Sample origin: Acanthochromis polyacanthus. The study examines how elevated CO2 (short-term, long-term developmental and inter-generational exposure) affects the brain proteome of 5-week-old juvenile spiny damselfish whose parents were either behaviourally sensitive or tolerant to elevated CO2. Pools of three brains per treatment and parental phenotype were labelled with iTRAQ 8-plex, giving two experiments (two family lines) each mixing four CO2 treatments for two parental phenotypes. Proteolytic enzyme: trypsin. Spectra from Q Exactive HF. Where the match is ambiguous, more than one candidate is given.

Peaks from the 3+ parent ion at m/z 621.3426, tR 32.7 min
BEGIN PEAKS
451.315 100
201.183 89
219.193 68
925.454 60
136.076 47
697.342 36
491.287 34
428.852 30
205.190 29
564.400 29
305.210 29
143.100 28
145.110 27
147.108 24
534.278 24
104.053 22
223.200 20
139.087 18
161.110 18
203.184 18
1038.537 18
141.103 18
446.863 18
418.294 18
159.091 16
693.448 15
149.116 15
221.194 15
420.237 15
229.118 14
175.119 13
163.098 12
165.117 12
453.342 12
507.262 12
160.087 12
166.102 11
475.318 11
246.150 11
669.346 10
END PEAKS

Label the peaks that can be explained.
451.32: y1
564.40: y2
693.45: y3
420.24: b1
534.28: b2
697.34: b3
925.45: b5
1038.54: b6
669.35: a3
104.05: Imm-M
136.08: Imm-Y
305.21: tag ion

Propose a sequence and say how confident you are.
[iTRAQ8plex]-DNYIDLMELK[iTRAQ8plex]
How sure: 0.99

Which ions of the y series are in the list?
y1, y2 and y3.

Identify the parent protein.
EF-hand domain family, member D2 (A0A3Q1FQL2), residues 102 to 111.

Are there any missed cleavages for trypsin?
Missed cleavages: none.